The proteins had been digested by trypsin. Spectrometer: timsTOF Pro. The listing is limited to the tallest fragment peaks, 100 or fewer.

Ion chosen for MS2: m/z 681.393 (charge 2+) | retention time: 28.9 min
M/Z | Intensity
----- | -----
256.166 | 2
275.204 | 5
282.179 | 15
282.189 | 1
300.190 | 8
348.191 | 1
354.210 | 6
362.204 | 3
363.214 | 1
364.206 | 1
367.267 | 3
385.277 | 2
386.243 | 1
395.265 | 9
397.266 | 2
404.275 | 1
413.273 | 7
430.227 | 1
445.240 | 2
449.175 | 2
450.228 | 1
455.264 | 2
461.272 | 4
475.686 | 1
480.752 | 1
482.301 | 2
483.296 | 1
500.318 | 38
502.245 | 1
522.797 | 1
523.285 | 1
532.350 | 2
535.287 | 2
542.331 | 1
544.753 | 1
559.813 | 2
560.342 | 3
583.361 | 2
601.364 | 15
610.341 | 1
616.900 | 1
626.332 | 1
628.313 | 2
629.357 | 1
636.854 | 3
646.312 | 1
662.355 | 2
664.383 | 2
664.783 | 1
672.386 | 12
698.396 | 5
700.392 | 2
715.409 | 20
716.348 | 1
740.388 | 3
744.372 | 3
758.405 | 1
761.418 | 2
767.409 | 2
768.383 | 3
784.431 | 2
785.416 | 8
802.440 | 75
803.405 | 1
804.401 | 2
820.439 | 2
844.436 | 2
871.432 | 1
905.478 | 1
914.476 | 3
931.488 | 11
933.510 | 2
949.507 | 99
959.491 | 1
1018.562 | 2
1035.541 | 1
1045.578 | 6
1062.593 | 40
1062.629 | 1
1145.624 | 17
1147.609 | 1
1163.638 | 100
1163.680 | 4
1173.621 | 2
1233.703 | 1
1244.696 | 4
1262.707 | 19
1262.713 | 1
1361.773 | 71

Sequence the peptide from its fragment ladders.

With a charge of 2+, the precursor at m/z 681.393 amounts to 1360.771 Da as a neutral molecule.

y ladder (C-terminus first), start = water + proton (19.018):
y2 275.204: +256.186 = tentatively K + K
y4 500.318: +225.114 = perhaps P + Q (order unknown)
y5 601.364: +101.046 = T
y6 715.409: +114.045 = N
y7 802.440: +87.031 = S
y8 949.507: +147.067 = F
y9 1062.593: +113.086 = L/I
y10 1163.638: +101.045 = T
y11 1262.713: +99.075 = V
MH+ minus the last y ion: 99.07 = V

From the N-terminus, the b series, with one proton (1.007) as its origin:
b ion 300.190: +299.183 = perhaps L/I + W (order unknown)
b ion 413.273: +113.083 = L/I
b ion 560.342: +147.069 = F
b ion 761.418: +201.076 = perhaps N + S (order unknown)

That gives VVTLFSNT{225.114}{256.186}; these steps do not settle the rest. Any L could be I.

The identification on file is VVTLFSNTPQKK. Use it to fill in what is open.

PQ accounts for the 225.114 gap (calc. 225.111).
KK accounts for the 256.186 gap (calc. 256.190).
The peptide's calculated mass is 1360.771 Da.

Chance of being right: 99%
Ions assigned:
1163.638	y10
949.507	y8
802.440	y7
1361.773	precursor
1062.593	y9
500.318	y4
715.409	y6
1145.624	y10-H2O
601.364	y5
282.179	b3-H2O
672.386	precursor-H2O²⁺
931.488	y8-H2O
395.265	b4-H2O
300.190	b3
785.416	y7-NH3
413.273	b4
354.210	int(PQK)
275.204	y2
1244.696	y11-H2O
461.272	int(VTLF)
560.342	b5
362.204	int(TLF)
784.431	y7-H2O
761.418	b7
385.277	a4
532.350	a5
542.331	b5-H2O
483.296	y4-NH3
1262.713	y11
522.797	y9-H2O²⁺
386.243	y3-NH3
348.191	int(LFS)
523.285	y9-NH3²⁺